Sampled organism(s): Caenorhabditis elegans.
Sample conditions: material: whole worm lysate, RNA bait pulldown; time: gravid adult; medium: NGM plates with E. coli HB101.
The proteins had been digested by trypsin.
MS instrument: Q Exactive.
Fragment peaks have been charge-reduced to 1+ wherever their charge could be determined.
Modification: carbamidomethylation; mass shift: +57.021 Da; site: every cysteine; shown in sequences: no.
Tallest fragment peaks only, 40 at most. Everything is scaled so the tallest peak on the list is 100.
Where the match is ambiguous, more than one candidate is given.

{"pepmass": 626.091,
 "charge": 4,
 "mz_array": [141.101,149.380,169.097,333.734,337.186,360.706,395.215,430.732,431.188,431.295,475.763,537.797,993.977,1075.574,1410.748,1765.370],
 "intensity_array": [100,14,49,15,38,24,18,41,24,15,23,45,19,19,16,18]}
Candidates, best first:
#1 PAPAQLAASAAAAPAPAPAFDEAALLK | 0.60
Measured neutral mass: 2500.335 Da
Peak annotations:
| m/z | ion |
|---|---|
| 537.797 | y10++ |
| 1410.748 | y14+ |
| 169.097 | b2+ +PA |
| 337.186 | b4+ +PA |
| 141.101 | a2+ |